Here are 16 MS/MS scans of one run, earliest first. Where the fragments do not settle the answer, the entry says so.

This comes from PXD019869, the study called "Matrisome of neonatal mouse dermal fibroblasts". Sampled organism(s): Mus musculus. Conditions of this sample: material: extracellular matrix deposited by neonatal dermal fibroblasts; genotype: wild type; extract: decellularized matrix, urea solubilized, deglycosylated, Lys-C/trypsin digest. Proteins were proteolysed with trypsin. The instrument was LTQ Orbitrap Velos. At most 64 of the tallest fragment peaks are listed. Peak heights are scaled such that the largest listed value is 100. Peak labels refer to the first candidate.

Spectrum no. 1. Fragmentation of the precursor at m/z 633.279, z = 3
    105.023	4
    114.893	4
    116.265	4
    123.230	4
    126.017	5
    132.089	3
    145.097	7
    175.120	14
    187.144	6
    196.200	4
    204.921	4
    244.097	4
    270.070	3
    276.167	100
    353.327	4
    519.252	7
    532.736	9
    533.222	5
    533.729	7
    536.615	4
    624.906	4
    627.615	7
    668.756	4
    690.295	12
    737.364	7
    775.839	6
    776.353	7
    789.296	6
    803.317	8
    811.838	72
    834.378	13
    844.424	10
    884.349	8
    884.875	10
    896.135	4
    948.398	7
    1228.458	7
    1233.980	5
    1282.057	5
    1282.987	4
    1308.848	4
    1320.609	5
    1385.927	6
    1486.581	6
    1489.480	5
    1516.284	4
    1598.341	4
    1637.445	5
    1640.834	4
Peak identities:
175.120: y1
187.144: a2
276.167: y2
519.252: y4
532.736: y8^2
690.295: b11^2
803.317: b13-NH3^2
811.838: b13^2
834.378: b7
Proposed peptides: {"ITC(cam)TSRN(deam)RC(cam)NDQDTR": 0.75}

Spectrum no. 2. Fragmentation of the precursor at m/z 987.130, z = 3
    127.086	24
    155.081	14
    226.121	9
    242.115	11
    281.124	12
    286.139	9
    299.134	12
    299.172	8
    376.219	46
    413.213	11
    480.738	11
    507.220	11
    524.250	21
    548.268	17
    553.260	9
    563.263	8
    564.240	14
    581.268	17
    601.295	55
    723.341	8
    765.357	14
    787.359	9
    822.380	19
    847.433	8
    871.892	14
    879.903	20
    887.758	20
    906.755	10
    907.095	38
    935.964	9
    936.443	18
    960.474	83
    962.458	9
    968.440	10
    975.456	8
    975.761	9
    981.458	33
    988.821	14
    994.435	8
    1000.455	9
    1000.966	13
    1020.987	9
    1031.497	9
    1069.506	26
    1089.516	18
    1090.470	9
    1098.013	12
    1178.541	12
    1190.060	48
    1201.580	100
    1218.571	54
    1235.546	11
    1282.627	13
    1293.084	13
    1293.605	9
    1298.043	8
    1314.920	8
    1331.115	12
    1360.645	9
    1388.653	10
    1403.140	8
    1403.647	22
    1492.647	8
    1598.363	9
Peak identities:
127.086: a2
155.081: b2
242.115: b3
281.124: b4-H2O
299.134: b4
376.219: y4
413.213: int P(ox)GNK
480.738: y10^2
507.220: b6-NH3
524.250: b6
548.268: y6
563.263: b7-H2O
564.240: b7-NH3
581.268: b7
601.295: y13^2
765.357: b9
822.380: b10
847.433: y9
879.903: b20^2
906.755: y30^3
935.964: y20^2
936.443: b21^2
960.474: y10
981.458: parent-NH3^3
1000.455: b23^2
1020.987: y22^2
1031.497: y11
1069.506: y23^2
1089.516: b13
1098.013: y24^2
1190.060: y26^2
1201.580: y13
1218.571: y27^2
1282.627: y28^2
1331.115: y29^2
1403.140: y31^2
1403.647: y31^2 13C
Proposed peptides: {"GPSGPQGPSGPP(ox)GPKGNSGEP(ox)GAP(ox)GNKGDTGAK": 0.60}

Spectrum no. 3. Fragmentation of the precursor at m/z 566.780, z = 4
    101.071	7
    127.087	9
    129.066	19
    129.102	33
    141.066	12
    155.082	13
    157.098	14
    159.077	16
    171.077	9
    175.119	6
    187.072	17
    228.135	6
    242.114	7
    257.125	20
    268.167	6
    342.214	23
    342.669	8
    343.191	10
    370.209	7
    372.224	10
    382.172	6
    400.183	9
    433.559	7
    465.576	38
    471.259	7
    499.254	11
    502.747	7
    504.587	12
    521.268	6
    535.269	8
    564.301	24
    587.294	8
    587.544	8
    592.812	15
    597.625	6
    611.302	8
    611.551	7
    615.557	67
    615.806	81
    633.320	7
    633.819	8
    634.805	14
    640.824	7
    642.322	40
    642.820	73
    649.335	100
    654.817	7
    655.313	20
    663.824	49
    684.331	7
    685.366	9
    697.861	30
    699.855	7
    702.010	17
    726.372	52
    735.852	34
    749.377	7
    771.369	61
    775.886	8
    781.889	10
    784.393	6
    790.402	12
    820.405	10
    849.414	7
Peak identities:
101.071: immonium Q
159.077: a2
175.119: y1
187.072: b2
242.114: int P(ox)GA
400.183: int P(ox)GATG
465.576: y14^3
499.254: int P(ox)GATGV
564.301: y11^2
592.812: y12^2
640.824: y13-NH3^2
649.335: y13^2
697.861: y14^2
726.372: y15^2
781.889: y16-NH3^2
790.402: y16^2
Proposed peptides: {"GEP(ox)GATGVQGPP(ox)GPAGEEGKRGAR": 0.35}

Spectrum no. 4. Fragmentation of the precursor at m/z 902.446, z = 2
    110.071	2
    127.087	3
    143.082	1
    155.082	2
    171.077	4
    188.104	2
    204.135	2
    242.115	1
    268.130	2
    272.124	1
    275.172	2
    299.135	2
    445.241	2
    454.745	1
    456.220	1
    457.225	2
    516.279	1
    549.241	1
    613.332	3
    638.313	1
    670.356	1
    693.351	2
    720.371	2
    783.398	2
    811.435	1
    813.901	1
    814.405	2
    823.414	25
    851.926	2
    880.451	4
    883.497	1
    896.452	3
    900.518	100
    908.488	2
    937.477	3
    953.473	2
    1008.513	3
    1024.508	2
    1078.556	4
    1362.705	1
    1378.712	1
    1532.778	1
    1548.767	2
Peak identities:
204.135: y2
242.115: int GPS
268.130: int P(ox)GP
272.124: b3
275.172: y3
299.135: int GPSG
516.279: y6
613.332: y7
670.356: y8
783.398: y9
814.405: y19-H2O^2
823.414: y19^2
851.926: y20^2
880.451: y10
937.477: y11
1008.513: y12
1362.705: y16
1532.778: y18
Proposed peptides: {"TGP(ox)P(ox)GPSGIAGPP(ox)GPP(ox)GAAGK": 0.65}

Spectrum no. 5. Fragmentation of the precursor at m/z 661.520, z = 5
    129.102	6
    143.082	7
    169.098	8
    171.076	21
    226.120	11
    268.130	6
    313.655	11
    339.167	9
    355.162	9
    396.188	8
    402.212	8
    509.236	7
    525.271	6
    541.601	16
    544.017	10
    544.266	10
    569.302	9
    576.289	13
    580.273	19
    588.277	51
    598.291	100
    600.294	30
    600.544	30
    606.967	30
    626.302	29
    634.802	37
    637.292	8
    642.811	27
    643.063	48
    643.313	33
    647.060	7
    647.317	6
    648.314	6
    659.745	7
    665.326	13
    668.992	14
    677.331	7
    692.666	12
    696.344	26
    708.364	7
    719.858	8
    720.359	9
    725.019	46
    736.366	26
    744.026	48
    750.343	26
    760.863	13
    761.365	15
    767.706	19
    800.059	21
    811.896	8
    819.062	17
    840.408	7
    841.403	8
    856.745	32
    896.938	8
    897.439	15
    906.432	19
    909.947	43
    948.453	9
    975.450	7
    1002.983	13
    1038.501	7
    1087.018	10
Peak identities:
129.102: a2
143.082: int GP(ox)-CO
169.098: int PA
171.076: int GP(ox)
226.120: int GPA
268.130: int P(ox)GP
313.655: y6^2
339.167: int P(ox)GPA
355.162: int PAGE
396.188: int P(ox)GPAG
509.236: int P(ox)P(ox)GPAG
525.271: y10-H2O^2
606.967: y18^3
626.302: y6
647.317: b8-H2O
665.326: b8
668.992: y20^3
692.666: y21^3
696.344: y14^2
708.364: a9
725.019: y22^3
736.366: b9
744.026: y23^3
760.863: y15^2
761.365: y15^2 13C
767.706: y24^3
800.059: y25^3
819.062: y26^3
856.745: y27^3
906.432: b11
909.947: y18^2
948.453: b22-NH3^2
1002.983: y20^2
1038.501: y21^2
1087.018: y22^2
Proposed peptides: {"VGP(ox)P(ox)GPAGAP(ox)GPAGPAGEP(ox)GKEGPP(ox)GLRGDP(ox)GSHGR": 0.15, "VGPP(ox)GP(ox)AGAP(ox)GPAGPAGEP(ox)GKEGPP(ox)GLRGDP(ox)GSHGR": 0.15}
These differ only in where the modification sits.

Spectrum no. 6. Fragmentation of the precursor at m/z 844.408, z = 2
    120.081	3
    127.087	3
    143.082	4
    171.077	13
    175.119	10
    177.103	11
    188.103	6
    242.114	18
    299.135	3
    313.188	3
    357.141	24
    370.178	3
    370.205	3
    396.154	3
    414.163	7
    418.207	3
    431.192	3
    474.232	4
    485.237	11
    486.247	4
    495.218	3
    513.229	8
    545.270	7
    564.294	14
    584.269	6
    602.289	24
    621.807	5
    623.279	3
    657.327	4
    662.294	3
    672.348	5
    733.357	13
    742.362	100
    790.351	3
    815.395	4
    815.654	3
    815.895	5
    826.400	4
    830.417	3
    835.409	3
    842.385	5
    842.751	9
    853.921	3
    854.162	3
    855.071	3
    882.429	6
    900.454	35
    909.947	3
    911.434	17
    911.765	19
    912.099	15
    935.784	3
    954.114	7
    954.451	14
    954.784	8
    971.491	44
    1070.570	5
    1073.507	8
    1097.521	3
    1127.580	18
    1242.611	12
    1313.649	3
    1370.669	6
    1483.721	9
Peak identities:
120.081: immonium F
143.082: int P(ox)G-CO
171.077: int P(ox)G
175.119: y1
177.103: a2
242.114: int P(ox)GA
299.135: int GPSG
357.141: int P(ox)GAD
414.163: int P(ox)GADG
431.192: y4-NH3
486.247: y10^2
513.229: int P(ox)GADGV
545.270: y5
564.294: y12^2
602.289: y6
621.807: y13^2
657.327: y14^2
733.357: y16-H2O^2
742.362: y16^2
815.895: y17^2
826.400: y8-NH3
835.409: parent-H2O^2
900.454: y9
971.491: y10
1070.570: y11
1127.580: y12
1242.611: y13
1313.649: y14
1370.669: y15
1483.721: y16
Proposed peptides: {"GFP(ox)GADGVAGP(ox)KGPSGER": 0.75}

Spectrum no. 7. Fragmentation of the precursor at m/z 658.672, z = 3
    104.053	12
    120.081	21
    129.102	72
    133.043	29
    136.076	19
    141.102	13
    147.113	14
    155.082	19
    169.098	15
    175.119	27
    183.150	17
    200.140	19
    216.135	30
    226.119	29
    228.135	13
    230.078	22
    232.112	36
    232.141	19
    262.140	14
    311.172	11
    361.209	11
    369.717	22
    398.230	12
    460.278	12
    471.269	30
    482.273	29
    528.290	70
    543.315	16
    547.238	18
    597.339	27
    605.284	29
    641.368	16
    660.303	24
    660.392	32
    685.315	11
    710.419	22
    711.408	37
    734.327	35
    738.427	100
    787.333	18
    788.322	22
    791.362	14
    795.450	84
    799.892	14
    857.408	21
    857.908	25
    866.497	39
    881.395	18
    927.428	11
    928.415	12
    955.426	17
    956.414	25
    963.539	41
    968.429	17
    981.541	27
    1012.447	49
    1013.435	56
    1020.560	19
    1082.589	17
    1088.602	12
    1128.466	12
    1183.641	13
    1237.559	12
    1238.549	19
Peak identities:
104.053: immonium M
129.102: y1-H2O
147.113: y1
216.135: b2
262.140: y2
361.209: y3
460.278: y4
482.273: y9-H2O^2
547.238: b5
597.339: y5
710.419: y6
791.362: b7
981.541: y9
1082.589: y10
1183.641: y11
Proposed peptides: {"SKESDIMTTN(deam)GVIHVVDK": 0.98}
Calculated monoisotopic mass: 1972.9776 Da; Matched intensity: 21%; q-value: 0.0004; Protein's organism: Mus musculus

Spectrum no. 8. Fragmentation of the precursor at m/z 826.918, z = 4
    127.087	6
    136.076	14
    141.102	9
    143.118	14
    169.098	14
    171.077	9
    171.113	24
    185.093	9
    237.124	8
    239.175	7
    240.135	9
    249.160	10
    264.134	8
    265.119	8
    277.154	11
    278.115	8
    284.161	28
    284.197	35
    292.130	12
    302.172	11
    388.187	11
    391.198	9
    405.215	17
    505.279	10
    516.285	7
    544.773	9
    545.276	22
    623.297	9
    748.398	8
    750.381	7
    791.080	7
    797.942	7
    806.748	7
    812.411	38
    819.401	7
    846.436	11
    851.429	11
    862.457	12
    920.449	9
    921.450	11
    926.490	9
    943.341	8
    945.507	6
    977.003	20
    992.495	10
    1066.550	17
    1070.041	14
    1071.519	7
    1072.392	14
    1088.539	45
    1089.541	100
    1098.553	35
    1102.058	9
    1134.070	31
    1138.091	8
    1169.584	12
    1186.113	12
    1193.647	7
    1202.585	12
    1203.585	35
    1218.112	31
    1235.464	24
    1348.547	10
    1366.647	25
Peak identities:
136.076: immonium Y
141.102: int PA-CO
169.098: int PA
237.124: int TY-CO
240.135: int PAA
249.160: int YL-CO
264.134: a2
265.119: int TY
277.154: int YL
292.130: b2
388.187: b3-NH3
405.215: b3
748.398: y13^2
750.381: b6-H2O
797.942: y14^2
812.411: y23^3
851.429: b7-H2O
862.457: y15^2
926.490: y16^2
977.003: y17^2
1066.550: y20-CH4SO^2
1070.041: y19^2
1089.541: y20-H2O^2
1098.553: y20^2
1134.070: y21^2
1169.584: y22^2
1186.113: y23-CH4SO^2
1218.112: y23^2
Proposed peptides: {"QYLVTYTPAAGGETQEVTVRGDTTTTM(ox)LRK with an M+1 precursor": 0.90}
Calculated monoisotopic mass: 3302.6453 Da; Matched intensity: 50%; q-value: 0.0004; Protein's organism: Mus musculus

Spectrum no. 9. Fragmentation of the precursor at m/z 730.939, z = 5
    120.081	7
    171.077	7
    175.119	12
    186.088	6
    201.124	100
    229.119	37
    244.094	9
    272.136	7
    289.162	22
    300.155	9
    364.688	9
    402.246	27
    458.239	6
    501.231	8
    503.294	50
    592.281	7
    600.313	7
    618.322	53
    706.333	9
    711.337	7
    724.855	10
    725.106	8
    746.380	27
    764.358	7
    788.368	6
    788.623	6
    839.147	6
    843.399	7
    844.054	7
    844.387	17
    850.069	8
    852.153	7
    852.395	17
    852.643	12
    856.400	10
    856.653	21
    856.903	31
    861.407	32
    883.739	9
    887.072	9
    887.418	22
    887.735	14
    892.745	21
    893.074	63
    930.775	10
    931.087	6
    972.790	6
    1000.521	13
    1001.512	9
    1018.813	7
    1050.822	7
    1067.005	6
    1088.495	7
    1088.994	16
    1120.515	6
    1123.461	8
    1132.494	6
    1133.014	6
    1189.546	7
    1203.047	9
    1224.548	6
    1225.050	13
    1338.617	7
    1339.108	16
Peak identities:
175.119: y1
186.088: int AN
201.124: a2
229.119: b2
244.094: int DQ
272.136: y2-NH3
289.162: y2
300.155: b3
364.688: y6-H2O^2
402.246: y3
501.231: b5
503.294: y4
600.313: y5-H2O
618.322: y5
706.333: b12^2
746.380: y6
843.399: y7-H2O
844.387: y7-NH3
861.407: y7
893.074: b23^3
972.790: y24^3
1050.822: y26^3
1120.515: y19^2
1339.108: b23^2
Proposed peptides: {"DIANSPHELYRN(deam)NYATMRPDSTEIDQDTINR": 0.70, "DIAN(deam)SPHELYRNNYATMRPDSTEIDQDTINR": 0.05}
These differ only in where the modification sits.

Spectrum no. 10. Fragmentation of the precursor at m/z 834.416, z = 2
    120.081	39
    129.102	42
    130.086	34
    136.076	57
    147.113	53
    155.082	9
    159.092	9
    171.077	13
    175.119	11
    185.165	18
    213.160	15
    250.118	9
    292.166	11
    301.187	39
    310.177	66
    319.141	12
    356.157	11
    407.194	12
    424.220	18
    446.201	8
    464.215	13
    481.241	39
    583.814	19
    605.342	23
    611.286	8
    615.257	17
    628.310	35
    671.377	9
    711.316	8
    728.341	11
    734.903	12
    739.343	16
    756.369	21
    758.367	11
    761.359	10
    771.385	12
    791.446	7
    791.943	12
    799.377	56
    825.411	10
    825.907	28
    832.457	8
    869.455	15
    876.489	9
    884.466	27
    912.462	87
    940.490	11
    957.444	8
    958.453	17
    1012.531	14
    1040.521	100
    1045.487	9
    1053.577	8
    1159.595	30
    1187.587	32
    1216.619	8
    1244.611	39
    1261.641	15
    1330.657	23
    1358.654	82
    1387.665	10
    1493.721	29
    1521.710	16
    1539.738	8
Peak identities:
120.081: immonium F
129.102: y1-H2O
130.086: y1-NH3
136.076: immonium Y
147.113: y1
292.166: y2-H2O
310.177: y2
319.141: int FGN
407.194: y3-NH3
424.220: y3
464.215: y4-NH3
481.241: y4
605.342: y10^2
611.286: y5-NH3
615.257: b5
628.310: y5
711.316: b6-NH3
728.341: b6
739.343: y6-NH3
756.369: y6
761.359: b13^2
771.385: a7
799.377: b7
825.411: parent-H2O^2
825.907: parent-NH3^2
869.455: y7
884.466: a8
912.462: b8
940.490: y8
1012.531: a9
1040.521: b9
1053.577: y9
1159.595: a10
1187.587: b10
1216.619: a11
1244.611: b11
1330.657: a12
1358.654: b12
1493.721: a13
1521.710: b13
Proposed peptides: {"C(pyrocam)VTDRLAIQFGNYK": 0.70}

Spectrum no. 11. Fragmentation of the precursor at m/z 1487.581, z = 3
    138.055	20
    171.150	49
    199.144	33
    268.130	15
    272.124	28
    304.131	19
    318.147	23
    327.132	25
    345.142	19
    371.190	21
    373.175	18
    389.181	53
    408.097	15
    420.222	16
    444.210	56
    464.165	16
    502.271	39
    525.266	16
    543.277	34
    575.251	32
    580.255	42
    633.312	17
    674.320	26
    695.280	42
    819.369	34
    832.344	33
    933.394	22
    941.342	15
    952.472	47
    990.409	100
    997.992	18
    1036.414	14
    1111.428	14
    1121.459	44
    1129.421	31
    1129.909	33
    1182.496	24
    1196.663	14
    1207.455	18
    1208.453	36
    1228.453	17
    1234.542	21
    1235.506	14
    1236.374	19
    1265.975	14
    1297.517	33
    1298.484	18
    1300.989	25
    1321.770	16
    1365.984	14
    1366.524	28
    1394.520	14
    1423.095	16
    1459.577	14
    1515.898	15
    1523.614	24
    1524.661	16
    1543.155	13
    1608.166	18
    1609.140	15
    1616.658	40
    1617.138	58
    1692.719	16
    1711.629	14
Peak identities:
171.150: a2
199.144: b2
272.124: int VGD
304.131: int TAM
318.147: int PGY
345.142: int GDTA
371.190: b4
373.175: int VGDT
389.181: int PGYA
420.222: y3
464.165: int TAMC(cam)
502.271: int PGYAI
525.266: b6-H2O
543.277: b6
580.255: y4
633.312: int PGYAIM
674.320: b7
695.280: y5
832.344: y6
933.394: y7
990.409: y8
1121.459: y9
1129.909: y18^2
1234.542: y10
1300.989: y22^2
1366.524: y23^2
1523.614: y12
1616.658: b15
1617.138: y28^2
Proposed peptides: {"VVGDTAMC(cam)SC(cam)FPGYAIMADGVSC(cam)EDQ(deam)DEC(cam)LMGTHDC(cam)SWK": 0.70}

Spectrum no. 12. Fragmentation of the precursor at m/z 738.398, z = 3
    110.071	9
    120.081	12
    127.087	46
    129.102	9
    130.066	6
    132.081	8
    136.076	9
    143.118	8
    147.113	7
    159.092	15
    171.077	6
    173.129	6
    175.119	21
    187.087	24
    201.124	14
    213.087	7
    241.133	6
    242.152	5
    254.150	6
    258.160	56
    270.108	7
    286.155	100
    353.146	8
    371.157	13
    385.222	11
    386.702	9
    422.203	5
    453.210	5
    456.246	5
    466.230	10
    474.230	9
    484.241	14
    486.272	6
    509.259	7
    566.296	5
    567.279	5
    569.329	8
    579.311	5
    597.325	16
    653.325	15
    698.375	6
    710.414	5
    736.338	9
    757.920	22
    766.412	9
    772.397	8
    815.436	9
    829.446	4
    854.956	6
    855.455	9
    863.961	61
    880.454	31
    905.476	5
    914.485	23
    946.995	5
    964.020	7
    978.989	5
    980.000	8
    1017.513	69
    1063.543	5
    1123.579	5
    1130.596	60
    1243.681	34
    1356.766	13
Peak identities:
110.071: immonium H
136.076: immonium Y
159.092: immonium W
173.129: int VT-CO
175.119: y1
201.124: int VT
213.087: int PD
258.160: a2
270.108: int PDG
286.155: b2
371.157: int TPDG
385.222: b3
453.210: y3
484.241: int PDGTL
486.272: b4
509.259: y8^2
566.296: y4
597.325: int PDGTLI
653.325: y5
757.920: y13^2
766.412: y6
815.436: y14^2
854.956: y15-H2O^2
855.455: y15-NH3^2
863.961: y15^2
880.454: y7
905.476: y16-H2O^2
914.485: y16^2
964.020: y17^2
1017.513: y8
1130.596: y9
1243.681: y10
1356.766: y11
Proposed peptides: {"VWVTPDGTLIIHNLSLYDR with an M+1 precursor": 0.99}
Calculated monoisotopic mass: 2211.1688 Da; Matched intensity: 72%; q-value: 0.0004; Protein's organism: Mus musculus

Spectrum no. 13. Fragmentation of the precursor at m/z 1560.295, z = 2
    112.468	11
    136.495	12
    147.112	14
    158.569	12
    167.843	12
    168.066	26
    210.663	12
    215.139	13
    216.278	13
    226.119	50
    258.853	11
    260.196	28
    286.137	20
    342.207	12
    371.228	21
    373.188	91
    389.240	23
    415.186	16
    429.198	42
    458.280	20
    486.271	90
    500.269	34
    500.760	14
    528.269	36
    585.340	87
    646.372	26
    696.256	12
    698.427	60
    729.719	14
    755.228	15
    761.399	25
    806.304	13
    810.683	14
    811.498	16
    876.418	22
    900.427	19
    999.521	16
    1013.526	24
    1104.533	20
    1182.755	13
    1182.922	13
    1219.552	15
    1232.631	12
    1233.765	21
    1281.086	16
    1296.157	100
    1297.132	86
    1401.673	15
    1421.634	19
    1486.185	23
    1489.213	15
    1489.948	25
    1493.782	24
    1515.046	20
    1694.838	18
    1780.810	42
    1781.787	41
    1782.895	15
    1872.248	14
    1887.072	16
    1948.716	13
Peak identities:
147.112: y1
215.139: a2
260.196: y2
286.137: int EGV
371.228: y3-H2O
373.188: int PQF
389.240: y3
429.198: b4
486.271: int PQFL
500.269: a5
528.269: b5
585.340: int PQFLV
646.372: y6
761.399: y7
876.418: y8
999.521: b19-NH3^2
1013.526: b9
1104.533: y10
1219.552: y11
1296.157: y24^2
1421.634: y13
1780.810: y17
Proposed peptides: {"IEEGVPQFLVLISSGKSDDEVDDSAVELK with an M+1 precursor": 0.90}
Calculated monoisotopic mass: 3117.5605 Da; Matched intensity: 51%; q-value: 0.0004; Protein's organism: Mus musculus

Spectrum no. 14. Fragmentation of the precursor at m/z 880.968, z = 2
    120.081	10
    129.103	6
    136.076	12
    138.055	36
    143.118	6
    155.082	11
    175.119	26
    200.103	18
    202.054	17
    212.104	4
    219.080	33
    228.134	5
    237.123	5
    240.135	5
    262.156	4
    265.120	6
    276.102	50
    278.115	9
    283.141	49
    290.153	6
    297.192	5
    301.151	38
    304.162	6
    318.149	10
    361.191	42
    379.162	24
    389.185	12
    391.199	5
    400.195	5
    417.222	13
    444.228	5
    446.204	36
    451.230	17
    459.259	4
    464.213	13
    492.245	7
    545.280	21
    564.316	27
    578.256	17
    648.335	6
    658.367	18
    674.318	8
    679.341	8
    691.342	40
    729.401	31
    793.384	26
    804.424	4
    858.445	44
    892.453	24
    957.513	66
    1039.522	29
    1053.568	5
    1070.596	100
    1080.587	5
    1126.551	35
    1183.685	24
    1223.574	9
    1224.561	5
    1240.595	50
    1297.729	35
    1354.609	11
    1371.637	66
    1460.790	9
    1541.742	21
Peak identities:
136.076: immonium Y
175.119: y1
200.103: b2
228.134: int NI
237.123: int TY-CO
265.120: int TY
278.115: int YN
283.141: b3-H2O
301.151: b3
379.162: int TYN
391.199: int YNI
400.195: y3-NH3
417.222: y3
446.204: b4-H2O
464.213: b4
492.245: int TYNI
545.280: y4
578.256: b5
658.367: y5
674.318: b6-NH3
691.342: b6
729.401: y6
804.424: b7
858.445: y7
957.513: y8
1053.568: y9-NH3
1070.596: y9
1183.685: y10
1297.729: y11
1460.790: y12
Proposed peptides: {"(carb)-GVTYNIIVEALQNQR": 0.90}
Calculated monoisotopic mass: 1759.9217 Da; Matched intensity: 53%; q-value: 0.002; Protein's organism: Mus musculus

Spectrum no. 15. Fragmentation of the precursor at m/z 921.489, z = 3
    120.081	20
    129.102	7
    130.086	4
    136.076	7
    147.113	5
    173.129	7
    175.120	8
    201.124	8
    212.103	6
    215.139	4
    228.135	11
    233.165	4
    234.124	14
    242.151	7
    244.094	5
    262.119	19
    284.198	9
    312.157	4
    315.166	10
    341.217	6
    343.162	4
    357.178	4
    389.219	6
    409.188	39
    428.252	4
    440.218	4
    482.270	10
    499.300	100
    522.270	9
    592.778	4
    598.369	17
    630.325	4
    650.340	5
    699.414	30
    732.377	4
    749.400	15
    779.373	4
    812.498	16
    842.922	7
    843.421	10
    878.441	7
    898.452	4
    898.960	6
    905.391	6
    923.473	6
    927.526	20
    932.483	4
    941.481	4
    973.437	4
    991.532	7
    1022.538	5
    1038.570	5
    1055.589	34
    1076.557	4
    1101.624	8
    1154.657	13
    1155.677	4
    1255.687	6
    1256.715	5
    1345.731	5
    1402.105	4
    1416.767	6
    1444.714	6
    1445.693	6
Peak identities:
120.081: immonium F
173.129: int TV-CO
175.120: y1
201.124: int TV
212.103: int PGG
215.139: int LT
228.135: int QV
234.124: a2
242.151: int IQ
244.094: int QN(deam)
262.119: b2
341.217: int IQV
343.162: int VQN(deam)
357.178: int QN(deam)L
389.219: int FIQ
409.188: b3
482.270: y5-NH3
499.300: y5
522.270: b4
598.369: y6
699.414: y7
732.377: b6-NH3
749.400: b6
812.498: y8
927.526: y9
991.532: b8
1038.570: y10-NH3
1055.589: y10
1154.657: y11
Proposed peptides: {"NFFIQVLEADTTQTVQN(deam)LTVPGGLR": 0.98}
Calculated monoisotopic mass: 2761.4287 Da; Matched intensity: 70%; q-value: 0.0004; Protein's organism: Mus musculus

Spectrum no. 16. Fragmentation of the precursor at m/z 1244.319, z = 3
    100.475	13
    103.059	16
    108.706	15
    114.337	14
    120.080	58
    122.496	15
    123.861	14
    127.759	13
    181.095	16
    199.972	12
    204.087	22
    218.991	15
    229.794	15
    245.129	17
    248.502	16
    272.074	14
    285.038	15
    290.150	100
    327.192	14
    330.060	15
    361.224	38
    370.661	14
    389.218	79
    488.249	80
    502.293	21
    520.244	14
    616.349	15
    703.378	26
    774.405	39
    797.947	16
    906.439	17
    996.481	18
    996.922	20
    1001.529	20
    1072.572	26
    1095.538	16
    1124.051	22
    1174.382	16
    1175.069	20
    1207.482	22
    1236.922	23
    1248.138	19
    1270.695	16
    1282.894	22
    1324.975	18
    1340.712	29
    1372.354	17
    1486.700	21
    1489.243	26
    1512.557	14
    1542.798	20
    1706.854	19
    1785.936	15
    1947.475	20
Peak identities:
120.080: immonium F
290.150: b3
361.224: a4
389.218: b4
488.249: y4
502.293: b5
616.349: y5
703.378: y6
774.405: y7
996.481: y18^2
1001.529: y9
1072.572: y10
1124.051: y21^2
1706.854: y15
Proposed peptides: {"AAFVIQQSGFSVFVVGVADVDYNELANIASKPSER with an M+3 precursor": 0.85}
Calculated monoisotopic mass: 3726.8893 Da; Matched intensity: 45%; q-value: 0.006; Protein's organism: Mus musculus